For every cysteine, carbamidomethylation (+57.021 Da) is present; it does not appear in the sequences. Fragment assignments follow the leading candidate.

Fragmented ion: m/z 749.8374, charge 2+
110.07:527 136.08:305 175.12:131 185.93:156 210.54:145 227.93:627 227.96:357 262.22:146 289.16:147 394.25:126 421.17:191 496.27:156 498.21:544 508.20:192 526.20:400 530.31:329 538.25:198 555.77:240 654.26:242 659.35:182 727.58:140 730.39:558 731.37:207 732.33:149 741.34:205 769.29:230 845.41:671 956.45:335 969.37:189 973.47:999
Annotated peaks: [(175.12, "y1 +R"), (289.16, "y2 +N"), (530.31, "y5 +AAV"), (659.35, "y6 +E"), (730.39, "y7 +A"), (845.41, "y8 +D"), (973.47, "y9 +Q"), (555.77, "y10^2 +H"), (526.20, "b4"), (654.26, "b5 +Q"), (769.29, "b6 +D"), (969.37, "b8 +AE"), (956.45, "y9-17"), (508.20, "b4-18"), (498.21, "a4"), (741.34, "precursor-17^2"), (110.07, "immonium H"), (136.08, "immonium Y")]
Match: [-17.0265]-QNYHQDAEAAVNR
Confidence: almost certain, 99%
Modified residues: cyclisation to pyroglutamate on the N-terminus | Formula: C62H91N21O23 | Calculated monoisotopic mass: 1497.6597 Da | Share of listed intensity explained: 71% | Bonds covered: 8 of 12 | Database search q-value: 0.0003 | Protein: Ferritin (Fth1, A0A0A7HRF9) | Species: Heterocephalus glaber | Residues the ladder does not order: Q1-Y3, A9-V11

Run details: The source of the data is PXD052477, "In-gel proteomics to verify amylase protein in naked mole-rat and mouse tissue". Organisms in this study: Mus musculus and Heterocephalus glaber. The sample: extract: in-gel tryptic digest. The digestion used trypsin. Spectra were recorded on Orbitrap Exploris 480 using HCD fragmentation.